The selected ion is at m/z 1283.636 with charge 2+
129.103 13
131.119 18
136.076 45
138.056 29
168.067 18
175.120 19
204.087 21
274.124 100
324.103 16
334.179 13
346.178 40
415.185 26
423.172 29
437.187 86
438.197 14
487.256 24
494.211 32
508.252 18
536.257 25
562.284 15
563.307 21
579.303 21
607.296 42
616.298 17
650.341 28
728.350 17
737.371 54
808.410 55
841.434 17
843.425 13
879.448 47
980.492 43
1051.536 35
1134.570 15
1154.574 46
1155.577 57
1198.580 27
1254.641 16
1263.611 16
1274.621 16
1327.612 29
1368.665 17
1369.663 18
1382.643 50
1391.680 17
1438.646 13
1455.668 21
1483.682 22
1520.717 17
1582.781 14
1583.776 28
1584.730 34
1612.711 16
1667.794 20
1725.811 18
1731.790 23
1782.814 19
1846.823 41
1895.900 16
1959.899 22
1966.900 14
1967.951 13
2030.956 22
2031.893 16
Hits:
* PGETLTEILETPATSEQEAEHQR (prob. 85%)
* none of these (prob. 15%)
Formula: C107H172N30O43
Calculated monoisotopic mass: 2565.2195 Da
Explained intensity: 10%
Protein match: Ras GTPase-activating-like protein IQGAP1 (IQGAP1, P46940)
Protein positions: 1400-1422
Peptide ends: one end was not made by the enzyme
Order not fixed by the main ion series: P1-T6, L9-E10, P12-Q22
Interpreted peaks:
129.103 13 unassigned
131.119 18 unassigned
136.076 45 unassigned
138.056 29 unassigned
168.067 18 unassigned
175.120 19 y1
204.087 21 unassigned
274.124 100 unassigned
324.103 16 unassigned
334.179 13 unassigned
346.178 40 unassigned
415.185 26 unassigned
423.172 29 unassigned
437.187 86 unassigned
438.197 14 unassigned
487.256 24 unassigned
494.211 32 unassigned
508.252 18 unassigned
536.257 25 unassigned
562.284 15 unassigned
563.307 21 unassigned
579.303 21 unassigned
607.296 42 unassigned
616.298 17 unassigned
650.341 28 unassigned
728.350 17 b7
737.371 54 unassigned
808.410 55 unassigned
841.434 17 b8
843.425 13 unassigned
879.448 47 unassigned
980.492 43 unassigned
1051.536 35 unassigned
1134.570 15 unassigned
1154.574 46 unassigned
1155.577 57 unassigned
1198.580 27 unassigned
1254.641 16 unassigned
1263.611 16 unassigned
1274.621 16 prec-18(2+)
1327.612 29 unassigned
1368.665 17 unassigned
1369.663 18 unassigned
1382.643 50 y12
1391.680 17 unassigned
1438.646 13 unassigned
1455.668 21 unassigned
1483.682 22 y13
1520.717 17 unassigned
1582.781 14 unassigned
1583.776 28 unassigned
1584.730 34 unassigned
1612.711 16 unassigned
1667.794 20 unassigned
1725.811 18 y15
1731.790 23 unassigned
1782.814 19 unassigned
1846.823 41 unassigned
1895.900 16 unassigned
1959.899 22 unassigned
1966.900 14 unassigned
1967.951 13 y17
2030.956 22 unassigned
2031.893 16 unassigned

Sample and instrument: Source organism: Homo sapiens. Conditions of this sample: material: integrin adhesion complexes from keratinocytes; time: 72 h culture; extract: DTBP-crosslinked integrin adhesion complex isolation, in-gel trypsin digestion. Protease used: trypsin. Measured on Q Exactive HF.